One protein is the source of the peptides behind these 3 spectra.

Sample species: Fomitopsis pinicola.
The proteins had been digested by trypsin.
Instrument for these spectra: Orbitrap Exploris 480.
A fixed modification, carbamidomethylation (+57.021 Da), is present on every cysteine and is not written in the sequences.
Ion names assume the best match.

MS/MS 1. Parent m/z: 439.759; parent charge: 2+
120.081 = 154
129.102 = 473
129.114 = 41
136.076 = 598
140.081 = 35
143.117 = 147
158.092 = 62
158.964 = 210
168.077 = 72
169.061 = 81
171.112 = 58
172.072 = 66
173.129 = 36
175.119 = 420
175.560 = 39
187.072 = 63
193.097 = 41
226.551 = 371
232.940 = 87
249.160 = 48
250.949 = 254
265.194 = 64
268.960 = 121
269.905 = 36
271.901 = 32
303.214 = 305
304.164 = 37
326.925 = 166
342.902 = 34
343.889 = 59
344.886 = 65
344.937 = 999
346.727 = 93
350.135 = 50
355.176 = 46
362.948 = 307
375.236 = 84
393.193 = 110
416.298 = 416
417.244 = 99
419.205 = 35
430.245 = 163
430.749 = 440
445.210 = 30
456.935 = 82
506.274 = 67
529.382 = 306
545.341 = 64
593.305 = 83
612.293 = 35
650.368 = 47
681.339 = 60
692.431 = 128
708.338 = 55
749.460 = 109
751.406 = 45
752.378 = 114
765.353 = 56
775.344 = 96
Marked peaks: y1 (175.119); y2 (303.214); y3 (416.298); y4 (529.382); y4 2+ (265.194); y5 2+ (346.727); y6 (749.460); y6 2+ (375.236); b2 (187.072); b3 (350.135); y1-NH3 (158.092); b2-H2O (169.061); b4-H2O (445.210); precursor-H2O 2+ (430.749); imm(R) (129.114); imm(Y) (136.076)
Peptide: EGYLIKR - 99%

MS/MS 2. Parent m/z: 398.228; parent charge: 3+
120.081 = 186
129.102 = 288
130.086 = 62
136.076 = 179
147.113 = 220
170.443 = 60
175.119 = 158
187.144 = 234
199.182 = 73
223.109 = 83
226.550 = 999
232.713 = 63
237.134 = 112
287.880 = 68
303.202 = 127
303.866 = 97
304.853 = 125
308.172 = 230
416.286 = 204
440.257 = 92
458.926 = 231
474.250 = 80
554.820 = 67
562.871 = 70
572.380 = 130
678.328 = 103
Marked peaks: y1 (147.113); y3 (303.202); y4 (416.286); y6 (572.380); b2 (237.134); b3 (308.172); b7 (678.328); b10 2+ (474.250); y1-H2O (129.102); y1-NH3 (130.086)
Peptide: VHAPSEGVIGVK - 99%

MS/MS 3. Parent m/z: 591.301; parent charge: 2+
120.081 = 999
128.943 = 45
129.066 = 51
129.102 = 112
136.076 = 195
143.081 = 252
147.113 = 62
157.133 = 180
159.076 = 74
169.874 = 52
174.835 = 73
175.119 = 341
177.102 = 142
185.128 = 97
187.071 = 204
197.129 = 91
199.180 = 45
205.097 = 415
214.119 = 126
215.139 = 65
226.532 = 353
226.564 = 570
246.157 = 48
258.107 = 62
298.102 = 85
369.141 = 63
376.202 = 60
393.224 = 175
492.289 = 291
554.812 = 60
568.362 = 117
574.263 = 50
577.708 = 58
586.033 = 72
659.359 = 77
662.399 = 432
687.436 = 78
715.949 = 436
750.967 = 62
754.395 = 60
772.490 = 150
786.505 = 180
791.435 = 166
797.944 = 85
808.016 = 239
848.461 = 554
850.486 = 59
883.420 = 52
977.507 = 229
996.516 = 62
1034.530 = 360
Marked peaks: y1 (175.119); y2 (246.157); y3 (393.224); y4 (492.289); y6 (662.399); y7 (791.435); y8 (848.461); y9 (977.507); y10 (1034.530); b2 (205.097); y3-NH3 (376.202); a2 (177.102); GE-CO internal (159.076); GE internal (187.071); GEA internal (258.107); imm(F) (120.081)
Peptide: FGEGEAVVFAR - 99%

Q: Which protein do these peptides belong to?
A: alpha-D-xyloside xylohydrolase (FOMPIDRAFT_41842, S8G6T4, Fomitopsis schrenkii).

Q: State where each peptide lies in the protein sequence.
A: VHAPSEGVIGVK (57-68), EGYLIKR (373-379), FGEGEAVVFAR (467-477).

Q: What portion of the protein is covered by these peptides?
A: 4% (30 of 774 residues).